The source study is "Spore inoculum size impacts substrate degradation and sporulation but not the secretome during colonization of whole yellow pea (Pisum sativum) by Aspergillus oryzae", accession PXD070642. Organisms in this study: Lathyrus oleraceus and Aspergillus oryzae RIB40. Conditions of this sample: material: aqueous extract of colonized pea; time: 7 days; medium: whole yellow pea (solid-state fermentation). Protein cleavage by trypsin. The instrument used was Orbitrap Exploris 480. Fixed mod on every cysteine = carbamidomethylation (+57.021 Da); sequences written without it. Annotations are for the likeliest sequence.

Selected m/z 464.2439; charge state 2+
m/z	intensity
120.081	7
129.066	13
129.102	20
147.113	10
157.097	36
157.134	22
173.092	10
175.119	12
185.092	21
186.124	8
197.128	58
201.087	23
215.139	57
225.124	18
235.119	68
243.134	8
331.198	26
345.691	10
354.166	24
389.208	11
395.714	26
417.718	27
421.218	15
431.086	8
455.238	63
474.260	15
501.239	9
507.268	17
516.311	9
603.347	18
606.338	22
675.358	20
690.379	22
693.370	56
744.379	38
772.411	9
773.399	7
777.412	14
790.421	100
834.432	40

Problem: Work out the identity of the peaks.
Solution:
y1+ +R: 175.119
y4+ +AFN: 507.268
y5+ +V: 606.338
y6+ +S: 693.370
y7+ +P: 790.421
y7++: 395.714
b2+ +HP: 235.119
b4+ +SV: 421.218
y6-H2O+: 675.358
y7-H2O+: 772.411
y7-NH3+: 773.399
prec-H2O++: 455.238
int PS-CO: 157.097
int PS: 185.092
immonium F: 120.081

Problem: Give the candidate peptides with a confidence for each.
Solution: HPSVAFNR
Est. probability: 0.99
Close rivals: none

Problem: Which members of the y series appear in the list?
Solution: y1, y4, y5, y6 and y7.